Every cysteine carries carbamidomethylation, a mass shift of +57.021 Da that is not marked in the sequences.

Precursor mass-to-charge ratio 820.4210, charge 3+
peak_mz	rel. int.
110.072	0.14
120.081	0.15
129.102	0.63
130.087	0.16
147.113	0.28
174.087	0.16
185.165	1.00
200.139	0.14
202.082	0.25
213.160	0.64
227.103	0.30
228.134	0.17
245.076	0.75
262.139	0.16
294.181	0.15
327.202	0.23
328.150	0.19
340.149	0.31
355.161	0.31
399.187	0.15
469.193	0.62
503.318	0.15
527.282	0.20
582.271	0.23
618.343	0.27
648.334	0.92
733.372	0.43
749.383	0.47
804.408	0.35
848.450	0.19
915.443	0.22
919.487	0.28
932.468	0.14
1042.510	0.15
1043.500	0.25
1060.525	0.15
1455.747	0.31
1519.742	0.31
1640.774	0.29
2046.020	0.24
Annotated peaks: F immonium (120.081) | y1-H2O (129.102) | y1-NH3 (130.087) | y1 (147.113) | int NS-CO (174.087) | a2 (185.165) | int AK (200.139) | int NS (202.082) | b2 (213.160) | int PE (227.103) | int LN (228.134) | y2 (294.181) | b3 (327.202) | int PET (328.150) | int PEQ (355.161) | int PETA (399.187) | int PETAK (527.282) | y5 (648.334) | y6 (749.383) | y7 (848.450) | y8 (919.487) | y13-CH4SO (1455.747) | y13 (1519.742) | y18 (2046.020)
Likeliest peptide: VLNSPETAKPM(+15.99)DLQAVTPEQFK
Reliability: 90%
Close rivals: none
Elemental formula: C108H175N27O36S
Monoisotopic mass: 2458.2414 Da
Precursor mass error: -0.1 ppm
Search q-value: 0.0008
Observed mass: 2458.241 Da
Order not shown by the fragments: V1-L2, P5-K9, P10-Q14, P18-Q20

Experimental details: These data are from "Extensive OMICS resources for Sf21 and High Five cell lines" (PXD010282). Organisms in this study: Spodoptera frugiperda and Trichoplusia ni. Sample conditions: strain: Sf21; material: cells; extract: tryptic peptides, high pH reversed-phase prefractionated; method: MaxQuant Andromeda peak list, HCD FTMS. Proteolysis was carried out with trypsin. Fragment peaks have been charge-reduced to 1+ wherever their charge could be determined.